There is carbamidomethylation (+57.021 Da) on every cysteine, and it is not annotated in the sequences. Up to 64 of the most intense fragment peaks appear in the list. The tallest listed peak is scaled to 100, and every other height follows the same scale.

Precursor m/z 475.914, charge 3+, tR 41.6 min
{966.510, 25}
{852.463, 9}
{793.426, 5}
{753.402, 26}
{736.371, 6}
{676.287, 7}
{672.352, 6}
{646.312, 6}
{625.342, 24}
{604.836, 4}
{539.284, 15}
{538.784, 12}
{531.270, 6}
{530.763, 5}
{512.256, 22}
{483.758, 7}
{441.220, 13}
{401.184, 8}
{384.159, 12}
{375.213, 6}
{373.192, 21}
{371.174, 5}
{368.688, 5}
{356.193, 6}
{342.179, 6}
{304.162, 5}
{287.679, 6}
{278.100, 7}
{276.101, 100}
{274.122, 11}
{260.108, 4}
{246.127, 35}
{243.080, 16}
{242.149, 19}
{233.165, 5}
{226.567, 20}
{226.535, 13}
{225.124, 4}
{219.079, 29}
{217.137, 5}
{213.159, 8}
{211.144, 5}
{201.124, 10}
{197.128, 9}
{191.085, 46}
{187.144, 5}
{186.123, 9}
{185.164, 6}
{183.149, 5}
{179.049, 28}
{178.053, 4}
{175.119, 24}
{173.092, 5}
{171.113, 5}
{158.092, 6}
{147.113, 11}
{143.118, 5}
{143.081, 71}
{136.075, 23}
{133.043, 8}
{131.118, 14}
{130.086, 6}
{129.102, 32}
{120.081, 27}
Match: SMLQNVQLAHER
Confidence: 0.99
Modified residues: none
Monoisotopic mass: 1424.7194 Da
Explained intensity: 33%
Bonds covered: 9 of 11
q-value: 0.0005
From protein: Alpha/beta hydrolase (CBS1_08260, A0ABX5QTE8)
Organism: Fervidobacterium changbaicum
Precursor neutral mass: 1424.720 Da
Residues whose order the peaks leave open: S1-M2, L3-Q4
Identified fragments: 158.092 [y(1)-NH3]; 175.119 [y(1)]; 191.085 [a(2)]; 219.079 [b(2)]; 304.162 [y(2)]; 342.179 [internal QNV]; 356.193 [internal LQN]; 368.688 [y(6)-NH3++]; 373.192 [internal MLQ]; 441.220 [y(3)]; 483.758 [y(8)++]; 512.256 [y(4)]; 538.784 [y(9)-H2O++]; 539.284 [y(9)-H2O++ isotope]; 625.342 [y(5)]; 736.371 [y(6)-NH3]; 753.402 [y(6)]; 852.463 [y(7)]; 966.510 [y(8)]

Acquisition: Species: Fervidobacterium changbaicum. The sample: strain: CBS-1; genome: CP026721. Enzymatic digestion was performed using trypsin. Acquisition instrument: Orbitrap Exploris 480.